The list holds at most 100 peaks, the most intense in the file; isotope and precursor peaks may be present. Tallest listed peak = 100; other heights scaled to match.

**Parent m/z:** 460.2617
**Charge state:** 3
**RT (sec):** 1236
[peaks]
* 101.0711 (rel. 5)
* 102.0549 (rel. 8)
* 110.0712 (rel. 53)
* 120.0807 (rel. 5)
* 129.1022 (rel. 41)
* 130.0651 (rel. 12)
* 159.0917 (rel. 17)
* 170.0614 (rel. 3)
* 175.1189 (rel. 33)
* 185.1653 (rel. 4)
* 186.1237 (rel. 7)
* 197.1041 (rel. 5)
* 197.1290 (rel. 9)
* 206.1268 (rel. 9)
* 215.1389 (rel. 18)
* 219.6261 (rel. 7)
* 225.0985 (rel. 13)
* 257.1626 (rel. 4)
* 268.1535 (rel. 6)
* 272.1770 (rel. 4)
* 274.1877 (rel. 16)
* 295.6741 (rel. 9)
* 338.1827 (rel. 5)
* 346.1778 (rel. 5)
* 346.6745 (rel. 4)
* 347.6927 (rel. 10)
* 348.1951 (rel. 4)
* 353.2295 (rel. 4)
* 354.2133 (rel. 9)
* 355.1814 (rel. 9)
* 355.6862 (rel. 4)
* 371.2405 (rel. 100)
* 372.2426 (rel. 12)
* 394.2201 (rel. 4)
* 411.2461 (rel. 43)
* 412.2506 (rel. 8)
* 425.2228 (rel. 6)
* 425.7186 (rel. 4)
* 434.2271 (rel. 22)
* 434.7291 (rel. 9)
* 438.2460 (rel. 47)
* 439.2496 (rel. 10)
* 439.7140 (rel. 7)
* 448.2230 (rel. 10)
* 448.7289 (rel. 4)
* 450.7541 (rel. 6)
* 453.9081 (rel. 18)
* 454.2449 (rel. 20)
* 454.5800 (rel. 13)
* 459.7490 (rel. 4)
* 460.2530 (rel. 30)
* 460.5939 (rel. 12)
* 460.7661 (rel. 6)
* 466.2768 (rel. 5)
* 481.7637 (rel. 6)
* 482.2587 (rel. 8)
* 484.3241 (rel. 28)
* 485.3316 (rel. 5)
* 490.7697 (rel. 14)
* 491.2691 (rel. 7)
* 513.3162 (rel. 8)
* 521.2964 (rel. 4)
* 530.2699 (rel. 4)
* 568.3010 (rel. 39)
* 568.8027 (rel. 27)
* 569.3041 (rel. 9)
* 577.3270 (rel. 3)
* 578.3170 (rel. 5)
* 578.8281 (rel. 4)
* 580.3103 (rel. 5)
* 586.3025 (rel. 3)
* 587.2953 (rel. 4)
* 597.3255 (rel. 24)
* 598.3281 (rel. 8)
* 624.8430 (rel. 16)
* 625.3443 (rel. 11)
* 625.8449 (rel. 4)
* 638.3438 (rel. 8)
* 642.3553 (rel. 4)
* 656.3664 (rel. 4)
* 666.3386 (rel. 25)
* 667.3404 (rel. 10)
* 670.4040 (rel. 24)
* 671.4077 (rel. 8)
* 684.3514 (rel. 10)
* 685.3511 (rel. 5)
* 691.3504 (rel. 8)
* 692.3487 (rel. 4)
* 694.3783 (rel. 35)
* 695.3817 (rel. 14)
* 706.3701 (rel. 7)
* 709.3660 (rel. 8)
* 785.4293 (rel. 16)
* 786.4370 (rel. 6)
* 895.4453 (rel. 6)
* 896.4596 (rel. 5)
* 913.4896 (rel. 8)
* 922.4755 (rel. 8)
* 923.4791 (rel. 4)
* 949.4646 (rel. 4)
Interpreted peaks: 175.1189 (y1), 274.1877 (y2), 371.2405 (y3), 186.1237 (y3(2+)), 484.3241 (y4), 670.4040 (y5), 785.4293 (y6), 913.4896 (y7), 521.2964 (y8(2+)), 225.0985 (b2), 338.1827 (b3), 466.2768 (b4), 709.3660 (b6), 355.1814 (b6(2+)), 895.4453 (b7), 448.2230 (b7(2+)), 257.1626 (y2-17), 353.2295 (y3-18), 354.2133 (y3-17), 896.4596 (y7-17), 691.3504 (b6-18), 346.1778 (b6-18(2+)), 346.6745 (b6-17(2+)), 439.7140 (b7-17(2+)), 197.1041 (a2), 101.0711 (Q immonium), 110.0712 (H immonium), 159.0917 (W immonium), 355.6862 (b6(2+) isotope), 372.2426 (y3 isotope), 448.7289 (b7(2+) isotope), 485.3316 (y4 isotope), 671.4077 (y5 isotope), 692.3487 (b6-18 isotope), 786.4370 (y6 isotope)
Best match: HSLKQDWIPVR (prob. 90%)
Modifications: none; Chemical formula: C63H99N19O16; Precursor mass error: +8.4 ppm; Bonds covered: 9 of 10; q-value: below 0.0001; Protein match: Non-specific serine/threonine protein kinase (Amuc_1769, B2UMN1); Neutral mass: 1377.763 Da
Probable co-eluting peptide: ELGRPMPWHVR, 3+, precursor 459.91. Ions: 411.2461 (y3), 597.3255 (y4), 684.3514 (b6), 694.3783 (y5), 922.4755 (y7)

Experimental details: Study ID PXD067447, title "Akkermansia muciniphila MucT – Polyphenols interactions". This one is from Akkermansia muciniphila ATCC BAA-835. The sample: strain: MucT (ATCC BAA-835); material: cells; medium: basal medium; treatment: vehicle control; time: 21 h. The sample was digested using trypsin. Spectra from Orbitrap Exploris 480, fragmentation method HCD.